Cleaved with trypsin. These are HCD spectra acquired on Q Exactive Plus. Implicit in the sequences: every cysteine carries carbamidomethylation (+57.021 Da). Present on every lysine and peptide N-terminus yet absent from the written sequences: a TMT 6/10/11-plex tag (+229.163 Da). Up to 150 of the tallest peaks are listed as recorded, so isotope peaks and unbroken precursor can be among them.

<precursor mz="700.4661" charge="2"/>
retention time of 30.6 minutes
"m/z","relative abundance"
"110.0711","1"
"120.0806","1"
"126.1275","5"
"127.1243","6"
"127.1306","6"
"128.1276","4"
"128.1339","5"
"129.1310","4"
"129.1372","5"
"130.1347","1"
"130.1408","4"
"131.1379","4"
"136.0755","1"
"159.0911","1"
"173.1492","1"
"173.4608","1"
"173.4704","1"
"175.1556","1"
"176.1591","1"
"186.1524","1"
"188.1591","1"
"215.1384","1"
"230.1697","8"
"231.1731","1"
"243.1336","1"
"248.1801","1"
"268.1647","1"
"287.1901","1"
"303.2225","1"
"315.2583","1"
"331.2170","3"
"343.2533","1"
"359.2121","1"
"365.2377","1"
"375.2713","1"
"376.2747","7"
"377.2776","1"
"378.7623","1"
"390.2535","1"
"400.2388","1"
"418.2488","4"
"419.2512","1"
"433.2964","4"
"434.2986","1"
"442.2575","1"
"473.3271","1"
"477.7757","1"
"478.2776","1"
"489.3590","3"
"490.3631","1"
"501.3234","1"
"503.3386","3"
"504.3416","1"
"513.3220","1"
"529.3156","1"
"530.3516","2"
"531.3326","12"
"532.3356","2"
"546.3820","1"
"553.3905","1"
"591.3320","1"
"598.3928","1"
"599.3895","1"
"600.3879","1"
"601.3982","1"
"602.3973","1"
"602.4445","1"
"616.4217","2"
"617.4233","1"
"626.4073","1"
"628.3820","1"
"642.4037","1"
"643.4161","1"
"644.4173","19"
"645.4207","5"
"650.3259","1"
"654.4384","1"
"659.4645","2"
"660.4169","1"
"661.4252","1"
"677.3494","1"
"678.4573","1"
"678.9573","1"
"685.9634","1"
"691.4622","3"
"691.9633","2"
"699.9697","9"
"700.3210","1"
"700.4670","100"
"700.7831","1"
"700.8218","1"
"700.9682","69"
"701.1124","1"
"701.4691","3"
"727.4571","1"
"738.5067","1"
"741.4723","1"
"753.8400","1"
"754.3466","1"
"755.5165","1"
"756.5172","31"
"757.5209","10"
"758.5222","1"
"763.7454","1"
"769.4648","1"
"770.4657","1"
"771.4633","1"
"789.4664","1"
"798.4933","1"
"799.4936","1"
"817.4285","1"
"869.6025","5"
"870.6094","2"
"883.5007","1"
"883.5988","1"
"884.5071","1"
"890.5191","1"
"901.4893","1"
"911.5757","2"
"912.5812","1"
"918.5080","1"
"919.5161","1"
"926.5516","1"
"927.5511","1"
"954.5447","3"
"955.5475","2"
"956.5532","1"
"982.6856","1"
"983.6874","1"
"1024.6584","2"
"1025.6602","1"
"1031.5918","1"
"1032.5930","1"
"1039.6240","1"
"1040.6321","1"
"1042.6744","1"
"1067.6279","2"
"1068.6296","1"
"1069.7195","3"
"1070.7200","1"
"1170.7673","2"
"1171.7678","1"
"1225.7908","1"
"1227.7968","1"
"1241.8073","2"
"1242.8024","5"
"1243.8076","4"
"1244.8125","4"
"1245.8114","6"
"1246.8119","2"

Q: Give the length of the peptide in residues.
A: Its length is 9 residues.

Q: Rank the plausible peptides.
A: TSLLPGLLK 99%

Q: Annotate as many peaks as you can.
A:
tag reporter: 126.1275
tag reporter: 127.1243
tag reporter: 127.1306
tag reporter: 128.1276
tag reporter: 128.1339
tag reporter: 129.1310
tag reporter: 129.1372
tag reporter: 130.1347
tag reporter: 130.1408
tag reporter: 131.1379
tag ion: 230.1697
tag ion isotope: 231.1731
internal LPG: 268.1647
a_1: 303.2225
b_1: 331.2170
y_1: 376.2747
y_1 isotope: 377.2776
y_5 2+: 378.7623
a_2: 390.2535
b_2-H2O: 400.2388
b_2: 418.2488
b_2 isotope: 419.2512
y_2: 489.3590
y_2 isotope: 490.3631
a_3: 503.3386
a_3 isotope: 504.3416
b_3-H2O: 513.3220
b_3: 531.3326
b_3 isotope: 532.3356
y_3: 602.4445
a_4: 616.4217
a_4 isotope: 617.4233
b_4-H2O: 626.4073
b_4: 644.4173
b_4 isotope: 645.4207
y_4: 659.4645
parent-H2O 2+: 691.4622
parent-H2O 2+ isotope: 691.9633
parent 2+: 700.4670
parent 2+ isotope: 700.9682
parent 2+ 2nd isotope: 701.4691
b_5: 741.4723
y_5: 756.5172
y_5 isotope: 757.5209
y_5 2nd isotope: 758.5222
b_6: 798.4933
b_6 isotope: 799.4936
y_6: 869.6025
y_6 isotope: 870.6094
b_7: 911.5757
b_7 isotope: 912.5812
y_7: 982.6856
y_7 isotope: 983.6874
b_8: 1024.6584
b_8 isotope: 1025.6602
y_8: 1069.7195
y_8 isotope: 1070.7200
Probable second peptide in the scan: IPLTDNAIIEENLGK (3+), giving y_2 433.2964, y_3 546.3820, b_3 553.3905, b_4 654.4384, b_5 769.4648, y_5 789.4664, y_6 918.5080, b_7 954.5447, y_7 1031.5918, b_8 1067.6279